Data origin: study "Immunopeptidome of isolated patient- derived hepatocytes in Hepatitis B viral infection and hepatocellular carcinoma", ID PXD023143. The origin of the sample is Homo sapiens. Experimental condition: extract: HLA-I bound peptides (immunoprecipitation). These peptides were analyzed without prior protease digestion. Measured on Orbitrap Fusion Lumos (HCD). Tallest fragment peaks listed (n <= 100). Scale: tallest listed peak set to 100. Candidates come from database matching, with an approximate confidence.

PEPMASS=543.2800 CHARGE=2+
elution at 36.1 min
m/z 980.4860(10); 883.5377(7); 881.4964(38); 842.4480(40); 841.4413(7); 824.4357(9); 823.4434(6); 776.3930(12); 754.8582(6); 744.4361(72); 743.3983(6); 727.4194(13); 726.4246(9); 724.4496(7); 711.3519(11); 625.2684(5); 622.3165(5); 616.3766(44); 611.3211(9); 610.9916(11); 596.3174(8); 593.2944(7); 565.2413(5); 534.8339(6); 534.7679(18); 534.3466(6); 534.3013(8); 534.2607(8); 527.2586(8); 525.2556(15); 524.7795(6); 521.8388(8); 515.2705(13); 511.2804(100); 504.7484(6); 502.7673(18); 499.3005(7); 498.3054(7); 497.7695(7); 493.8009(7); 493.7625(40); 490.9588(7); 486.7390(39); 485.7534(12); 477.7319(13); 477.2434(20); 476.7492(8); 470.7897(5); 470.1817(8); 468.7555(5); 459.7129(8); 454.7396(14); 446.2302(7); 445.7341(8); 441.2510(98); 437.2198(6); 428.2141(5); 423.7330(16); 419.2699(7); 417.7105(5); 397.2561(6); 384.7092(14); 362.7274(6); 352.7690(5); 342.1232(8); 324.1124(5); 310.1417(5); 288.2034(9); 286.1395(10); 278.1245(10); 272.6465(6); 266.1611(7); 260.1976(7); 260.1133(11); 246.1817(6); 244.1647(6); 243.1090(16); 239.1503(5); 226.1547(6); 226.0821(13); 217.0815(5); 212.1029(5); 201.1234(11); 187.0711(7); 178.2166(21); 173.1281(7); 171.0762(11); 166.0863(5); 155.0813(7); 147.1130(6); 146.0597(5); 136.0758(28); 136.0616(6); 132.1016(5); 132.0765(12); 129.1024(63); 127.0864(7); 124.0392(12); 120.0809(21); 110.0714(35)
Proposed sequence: GM(+15.99)HQNTLRI
Probability: 0.99
Mods: oxidation on M2
Molecular formula: C44H76N16O14S
Theoretical neutral mass: 1084.5448 Da
Matched intensity: 35%
Bond coverage: 5 of 8
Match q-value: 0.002
Species: Homo sapiens
Stretches of unproven order: G1-M2, N5-L7
Fragment ions: 132.1016 is y1, 288.2034 is y2, 616.3766 is y5, 744.4361 is y6, 881.4964 is y7, 441.2510 is y7^2+, 342.1232 is b3, 470.1817 is b4, 477.7319 is b8^2+, 726.4246 is y6-H2O, 278.1245 is b3-CH4SO, 324.1124 is b3-H2O, 511.2804 is p-CH4SO^2+, 534.7679 is p-NH3^2+, 110.0714 is imm H